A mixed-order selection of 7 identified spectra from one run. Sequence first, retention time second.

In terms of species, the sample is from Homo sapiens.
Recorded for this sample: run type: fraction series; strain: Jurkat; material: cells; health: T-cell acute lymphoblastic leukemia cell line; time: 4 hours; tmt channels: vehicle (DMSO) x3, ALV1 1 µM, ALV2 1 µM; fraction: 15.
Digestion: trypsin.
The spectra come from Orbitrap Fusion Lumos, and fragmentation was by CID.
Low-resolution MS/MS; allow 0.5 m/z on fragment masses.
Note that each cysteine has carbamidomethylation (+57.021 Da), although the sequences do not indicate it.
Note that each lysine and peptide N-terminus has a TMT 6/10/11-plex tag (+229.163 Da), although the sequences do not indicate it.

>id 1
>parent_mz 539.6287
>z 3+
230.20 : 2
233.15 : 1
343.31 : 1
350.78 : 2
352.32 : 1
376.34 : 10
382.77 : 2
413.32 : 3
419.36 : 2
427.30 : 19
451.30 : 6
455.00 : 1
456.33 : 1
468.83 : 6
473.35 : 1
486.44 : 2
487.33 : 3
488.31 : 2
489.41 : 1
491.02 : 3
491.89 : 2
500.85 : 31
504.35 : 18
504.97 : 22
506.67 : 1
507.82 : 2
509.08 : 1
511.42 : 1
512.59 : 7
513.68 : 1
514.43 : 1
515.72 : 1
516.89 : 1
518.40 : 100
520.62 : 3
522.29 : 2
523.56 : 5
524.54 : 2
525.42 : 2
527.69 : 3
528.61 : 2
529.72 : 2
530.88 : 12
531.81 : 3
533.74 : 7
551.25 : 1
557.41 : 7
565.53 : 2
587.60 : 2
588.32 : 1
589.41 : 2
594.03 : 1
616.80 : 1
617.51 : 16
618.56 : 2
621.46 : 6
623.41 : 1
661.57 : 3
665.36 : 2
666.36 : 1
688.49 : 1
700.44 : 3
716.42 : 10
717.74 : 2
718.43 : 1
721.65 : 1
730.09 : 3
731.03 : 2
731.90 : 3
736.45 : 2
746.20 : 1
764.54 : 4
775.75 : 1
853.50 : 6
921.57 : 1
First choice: EEVEHM(ox)IQK, near certain
Peak labels:
376.34,y1
382.77,y4++
427.30,b5++
451.30,y5++
487.33,y2-NH3
500.85,b6++
504.35,y2
557.41,b7++
565.53,y7++
617.51,y3
618.56,y3 isotope
716.42,b4
764.54,y4
853.50,b5
Elution time: 52.3 minutes

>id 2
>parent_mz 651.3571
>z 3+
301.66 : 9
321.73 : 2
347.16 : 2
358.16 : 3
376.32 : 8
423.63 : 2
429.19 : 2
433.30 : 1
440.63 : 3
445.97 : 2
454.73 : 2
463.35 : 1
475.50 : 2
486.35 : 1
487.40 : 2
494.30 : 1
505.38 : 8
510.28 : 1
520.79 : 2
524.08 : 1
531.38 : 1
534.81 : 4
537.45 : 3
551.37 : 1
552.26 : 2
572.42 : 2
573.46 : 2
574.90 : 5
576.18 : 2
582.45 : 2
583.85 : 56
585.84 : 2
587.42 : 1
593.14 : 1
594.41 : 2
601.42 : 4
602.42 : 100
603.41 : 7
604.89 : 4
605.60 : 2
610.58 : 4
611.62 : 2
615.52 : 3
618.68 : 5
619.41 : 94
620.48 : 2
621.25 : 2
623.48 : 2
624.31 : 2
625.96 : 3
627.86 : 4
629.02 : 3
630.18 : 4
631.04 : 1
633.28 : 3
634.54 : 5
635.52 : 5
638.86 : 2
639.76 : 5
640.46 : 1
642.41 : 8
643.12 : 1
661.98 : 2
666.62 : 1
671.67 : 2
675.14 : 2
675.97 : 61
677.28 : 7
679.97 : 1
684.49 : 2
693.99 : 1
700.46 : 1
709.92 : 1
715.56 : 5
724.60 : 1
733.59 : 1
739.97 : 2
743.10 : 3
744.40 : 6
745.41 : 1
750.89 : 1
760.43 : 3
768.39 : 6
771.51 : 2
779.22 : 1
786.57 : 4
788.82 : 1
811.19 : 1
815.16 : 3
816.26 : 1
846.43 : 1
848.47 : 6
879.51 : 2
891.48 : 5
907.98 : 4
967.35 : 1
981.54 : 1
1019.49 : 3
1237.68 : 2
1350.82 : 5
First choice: SANIEFQM(ox)ALPEK, near certain
Peak labels:
301.66,y3++
376.32,y1
487.40,y2-H2O
505.38,y2
583.85,b8++
602.42,y3
603.41,y3 isotope
604.89,y8++
615.52,b4
619.41,b9++
675.97,b10++
744.40,b5
745.41,b5 isotope
786.57,y5
891.48,b6
1019.49,b7
1237.68,b9
1350.82,b10
Elution time: 115.5 minutes

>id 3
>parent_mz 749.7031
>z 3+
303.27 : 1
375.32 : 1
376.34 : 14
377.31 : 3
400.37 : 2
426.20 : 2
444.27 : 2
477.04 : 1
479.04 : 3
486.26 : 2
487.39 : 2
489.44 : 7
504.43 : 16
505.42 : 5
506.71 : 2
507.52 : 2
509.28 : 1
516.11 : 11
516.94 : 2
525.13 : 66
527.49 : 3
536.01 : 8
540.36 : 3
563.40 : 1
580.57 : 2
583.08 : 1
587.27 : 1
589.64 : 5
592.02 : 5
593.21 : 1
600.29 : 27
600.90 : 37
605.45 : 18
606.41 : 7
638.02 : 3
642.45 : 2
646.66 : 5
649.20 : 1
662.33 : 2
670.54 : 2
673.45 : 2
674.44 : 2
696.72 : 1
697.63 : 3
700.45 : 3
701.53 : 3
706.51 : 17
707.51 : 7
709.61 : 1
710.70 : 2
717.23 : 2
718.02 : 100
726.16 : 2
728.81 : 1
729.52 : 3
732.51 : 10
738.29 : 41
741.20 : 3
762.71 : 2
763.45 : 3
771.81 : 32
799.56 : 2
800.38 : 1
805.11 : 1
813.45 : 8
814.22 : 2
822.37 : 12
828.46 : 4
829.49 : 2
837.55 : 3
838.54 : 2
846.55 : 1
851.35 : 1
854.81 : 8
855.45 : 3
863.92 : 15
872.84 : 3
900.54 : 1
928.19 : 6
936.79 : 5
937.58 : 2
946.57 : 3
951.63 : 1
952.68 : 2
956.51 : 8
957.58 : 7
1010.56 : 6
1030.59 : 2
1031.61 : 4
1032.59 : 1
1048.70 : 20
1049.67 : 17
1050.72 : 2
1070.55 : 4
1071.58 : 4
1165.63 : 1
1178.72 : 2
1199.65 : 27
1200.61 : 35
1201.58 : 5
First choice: FYCQQNEPNMTTQK, near certain
Peak labels:
376.34,y1
504.43,y2
505.42,y2 isotope
525.13,y7++
536.01,b6++
540.36,b2
600.29,b7++
605.45,y3
606.41,y3 isotope
700.45,b3
706.51,y4
707.51,y4 isotope
771.81,b10++
828.46,b4
829.49,b4 isotope
837.55,y5
838.54,y5 isotope
854.81,y12++
956.51,b5
1031.61,y7-NH3
1032.59,y7-NH3 isotope
1048.70,y7
1070.55,b6
1199.65,b7
Elution time: 69.9 minutes

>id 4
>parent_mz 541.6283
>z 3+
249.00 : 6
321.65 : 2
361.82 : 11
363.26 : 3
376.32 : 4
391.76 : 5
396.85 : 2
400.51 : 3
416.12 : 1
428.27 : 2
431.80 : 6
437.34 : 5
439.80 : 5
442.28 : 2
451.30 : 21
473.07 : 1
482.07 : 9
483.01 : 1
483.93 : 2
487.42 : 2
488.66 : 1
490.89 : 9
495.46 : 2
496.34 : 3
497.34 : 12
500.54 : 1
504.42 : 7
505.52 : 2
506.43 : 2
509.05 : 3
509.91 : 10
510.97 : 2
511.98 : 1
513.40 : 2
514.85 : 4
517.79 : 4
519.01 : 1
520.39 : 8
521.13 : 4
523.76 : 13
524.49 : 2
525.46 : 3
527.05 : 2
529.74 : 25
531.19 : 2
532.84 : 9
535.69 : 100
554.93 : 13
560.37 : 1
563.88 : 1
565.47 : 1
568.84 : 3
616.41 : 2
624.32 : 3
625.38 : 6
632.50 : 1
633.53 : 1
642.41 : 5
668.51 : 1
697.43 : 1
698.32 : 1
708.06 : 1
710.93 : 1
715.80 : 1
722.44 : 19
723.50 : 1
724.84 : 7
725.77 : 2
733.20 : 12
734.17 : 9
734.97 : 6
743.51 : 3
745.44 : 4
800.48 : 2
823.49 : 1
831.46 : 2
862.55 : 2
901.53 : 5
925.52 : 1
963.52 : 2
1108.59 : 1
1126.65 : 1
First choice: DPVTTGTPQPPQR, near certain
Peak labels:
361.82,y6++
391.76,b6-H2O++
442.28,b2
451.30,b7++
490.89,b8-H2O++
497.34,y4
532.84,y10-H2O++
535.69,precursor-H2O+++
554.93,b9-H2O++
624.32,b4-H2O
625.38,y5
642.41,b4
722.44,y6
723.50,y6 isotope
743.51,b5
901.53,b7
Elution time: 28.9 minutes

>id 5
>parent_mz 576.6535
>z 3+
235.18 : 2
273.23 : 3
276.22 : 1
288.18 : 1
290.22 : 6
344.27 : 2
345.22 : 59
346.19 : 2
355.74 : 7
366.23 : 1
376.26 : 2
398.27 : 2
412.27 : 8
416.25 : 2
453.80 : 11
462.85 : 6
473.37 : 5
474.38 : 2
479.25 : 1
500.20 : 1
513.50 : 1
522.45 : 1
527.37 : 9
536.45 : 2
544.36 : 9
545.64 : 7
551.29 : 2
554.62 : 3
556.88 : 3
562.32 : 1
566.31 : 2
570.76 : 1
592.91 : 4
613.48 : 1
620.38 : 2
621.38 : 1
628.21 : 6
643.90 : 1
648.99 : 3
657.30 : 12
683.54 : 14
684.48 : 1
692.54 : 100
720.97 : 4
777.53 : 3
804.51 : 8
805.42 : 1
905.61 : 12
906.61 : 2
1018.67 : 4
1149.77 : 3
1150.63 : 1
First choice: DPHMLTFLQQLR, near certain
Peak labels:
290.22,b3++
345.22,b1
355.74,b4++
398.27,y3-H2O
412.27,b5++
416.25,y3
462.85,b6++
527.37,y4-NH3 or b7-H2O++
536.45,b7++
544.36,y4
592.91,b8++
657.30,y5 or b9++
683.54,y11-H2O++
692.54,y11++
720.97,b10++
777.53,b11++
804.51,y6
905.61,y7
906.61,y7 isotope
1018.67,y8
1149.77,y9
1150.63,y9 isotope
Elution time: 156.6 minutes

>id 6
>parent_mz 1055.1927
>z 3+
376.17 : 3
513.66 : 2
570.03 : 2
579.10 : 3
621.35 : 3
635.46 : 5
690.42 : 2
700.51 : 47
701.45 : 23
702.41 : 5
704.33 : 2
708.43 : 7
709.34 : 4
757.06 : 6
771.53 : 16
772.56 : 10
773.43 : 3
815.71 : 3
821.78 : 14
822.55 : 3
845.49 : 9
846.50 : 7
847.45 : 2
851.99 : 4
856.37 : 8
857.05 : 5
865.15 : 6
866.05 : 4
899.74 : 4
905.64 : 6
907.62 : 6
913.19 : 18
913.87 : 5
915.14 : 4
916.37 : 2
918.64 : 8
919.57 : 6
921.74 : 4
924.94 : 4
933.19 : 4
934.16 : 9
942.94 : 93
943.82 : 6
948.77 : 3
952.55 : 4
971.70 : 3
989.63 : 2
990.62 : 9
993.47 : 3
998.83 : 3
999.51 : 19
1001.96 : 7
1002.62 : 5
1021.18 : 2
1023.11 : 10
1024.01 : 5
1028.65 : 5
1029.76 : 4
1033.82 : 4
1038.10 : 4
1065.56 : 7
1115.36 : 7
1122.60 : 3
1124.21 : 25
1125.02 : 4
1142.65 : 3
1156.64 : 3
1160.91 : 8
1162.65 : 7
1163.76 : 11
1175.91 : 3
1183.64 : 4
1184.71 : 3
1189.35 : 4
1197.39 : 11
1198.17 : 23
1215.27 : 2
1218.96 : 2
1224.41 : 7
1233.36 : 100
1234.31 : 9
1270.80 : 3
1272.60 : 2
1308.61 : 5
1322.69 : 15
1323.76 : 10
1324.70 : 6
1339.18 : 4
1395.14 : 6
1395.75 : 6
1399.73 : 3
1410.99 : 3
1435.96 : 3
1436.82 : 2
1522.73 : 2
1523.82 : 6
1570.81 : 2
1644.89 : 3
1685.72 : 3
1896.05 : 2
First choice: DTFDHPTLIENESICDEFAPNLK, near certain
Peak labels:
690.42,b4-H2O
700.51,y4
701.45,y4 isotope
708.43,b4
709.34,b4 isotope
757.06,b11++
771.53,y5
821.78,b12++
845.49,b5
856.37,b13-H2O++ or b13-NH3++
865.15,b13++
918.64,y6
1156.64,b8
1162.65,y8
1197.39,b18++
1322.69,y9
1323.76,y9 isotope
Elution time: 168.7 minutes

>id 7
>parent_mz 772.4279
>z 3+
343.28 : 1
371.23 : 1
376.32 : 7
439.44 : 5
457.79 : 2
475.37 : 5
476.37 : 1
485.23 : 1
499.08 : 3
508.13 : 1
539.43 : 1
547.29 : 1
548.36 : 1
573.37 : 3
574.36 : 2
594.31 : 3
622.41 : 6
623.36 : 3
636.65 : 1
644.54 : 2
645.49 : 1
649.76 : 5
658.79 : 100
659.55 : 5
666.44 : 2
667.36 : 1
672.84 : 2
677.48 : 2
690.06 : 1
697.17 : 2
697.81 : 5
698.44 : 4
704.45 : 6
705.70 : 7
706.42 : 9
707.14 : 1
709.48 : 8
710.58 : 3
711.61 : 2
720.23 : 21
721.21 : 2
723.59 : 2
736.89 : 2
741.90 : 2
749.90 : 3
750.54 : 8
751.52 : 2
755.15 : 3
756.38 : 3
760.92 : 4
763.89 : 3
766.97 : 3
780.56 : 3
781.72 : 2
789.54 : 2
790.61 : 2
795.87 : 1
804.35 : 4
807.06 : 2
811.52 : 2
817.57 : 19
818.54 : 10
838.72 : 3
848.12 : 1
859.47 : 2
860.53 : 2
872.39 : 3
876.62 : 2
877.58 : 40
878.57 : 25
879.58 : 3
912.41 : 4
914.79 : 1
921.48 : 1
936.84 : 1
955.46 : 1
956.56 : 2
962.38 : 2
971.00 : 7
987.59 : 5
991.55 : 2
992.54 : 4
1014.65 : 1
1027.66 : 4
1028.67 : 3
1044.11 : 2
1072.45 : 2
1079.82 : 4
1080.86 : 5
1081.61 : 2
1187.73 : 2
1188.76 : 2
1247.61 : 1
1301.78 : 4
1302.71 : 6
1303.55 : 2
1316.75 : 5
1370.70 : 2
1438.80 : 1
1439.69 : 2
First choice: LTEMIPLCNHPASFVK, near certain
Peak labels:
376.32,y1
475.37,y2
476.37,y2 isotope
573.37,b3
622.41,y3
623.36,y3 isotope
658.79,y15+++
704.45,b4
709.48,y4
710.58,y4 isotope
720.23,b10++
749.90,y11++
780.56,y5
817.57,b5
818.54,b5 isotope
877.58,y6
878.57,y6 isotope
1027.66,b7
1187.73,b8
1188.76,b8 isotope
1301.78,b9
Elution time: 168.0 minutes